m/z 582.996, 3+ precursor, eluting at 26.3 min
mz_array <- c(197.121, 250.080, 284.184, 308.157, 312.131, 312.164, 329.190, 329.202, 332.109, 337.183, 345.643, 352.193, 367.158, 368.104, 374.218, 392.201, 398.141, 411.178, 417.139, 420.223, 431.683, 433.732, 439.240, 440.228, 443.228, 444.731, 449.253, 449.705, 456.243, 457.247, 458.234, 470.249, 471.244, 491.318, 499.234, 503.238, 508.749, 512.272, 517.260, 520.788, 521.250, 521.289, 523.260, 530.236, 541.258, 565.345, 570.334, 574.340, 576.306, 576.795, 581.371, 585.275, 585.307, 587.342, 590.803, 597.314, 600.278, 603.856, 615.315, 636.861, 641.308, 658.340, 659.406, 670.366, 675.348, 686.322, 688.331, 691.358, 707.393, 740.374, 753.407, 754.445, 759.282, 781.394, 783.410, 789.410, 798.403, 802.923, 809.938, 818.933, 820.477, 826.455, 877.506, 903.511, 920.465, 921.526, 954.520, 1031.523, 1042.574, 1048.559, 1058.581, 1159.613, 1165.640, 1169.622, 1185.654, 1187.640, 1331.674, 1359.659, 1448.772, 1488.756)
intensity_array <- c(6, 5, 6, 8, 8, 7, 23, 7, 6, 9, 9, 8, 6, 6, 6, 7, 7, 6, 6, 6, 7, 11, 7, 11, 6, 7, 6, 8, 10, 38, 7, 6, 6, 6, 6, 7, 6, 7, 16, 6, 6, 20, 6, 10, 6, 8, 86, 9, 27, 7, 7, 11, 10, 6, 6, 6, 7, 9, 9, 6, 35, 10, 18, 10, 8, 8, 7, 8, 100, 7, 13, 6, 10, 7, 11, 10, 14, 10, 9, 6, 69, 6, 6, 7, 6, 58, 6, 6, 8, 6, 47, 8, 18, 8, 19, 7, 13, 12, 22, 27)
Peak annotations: [(329.190, "y3 +PGR"), (457.247, "y4 +Q"), (570.334, "y5 +L"), (707.393, "y6 +H"), (820.477, "y7 +L"), (921.526, "y8 +T"), (1058.581, "y9 +H"), (675.348, "y11++ +YQ"), (1448.772, "y12 +V"), (753.407, "y13++ +G"), (809.938, "y14++ +L"), (826.455, "b7"), (520.788, "b9++ +TL"), (312.164, "y3-NH3"), (439.240, "y4-H2O"), (440.228, "y4-NH3"), (903.511, "y8-H2O"), (521.289, "y9-NH3++"), (1169.622, "y10-NH3"), (585.307, "y10-NH3++"), (1331.674, "y11-H2O"), (1488.756, "y13-NH3"), (636.861, "b11-H2O++"), (530.236, "internal YQHT")]
Best candidate: KLGVYQHTLHLQPGR, probability 99%
PTMs: none; Formula: C79H127N25O20; Monoisotopic mass: 1745.9689 Da; Backbone bonds with an ion: 11 of 14; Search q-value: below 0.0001

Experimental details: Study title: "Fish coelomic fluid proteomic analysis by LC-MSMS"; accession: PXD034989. Peptides were produced with trypsin as the protease. MS/MS acquired on timsTOF Pro.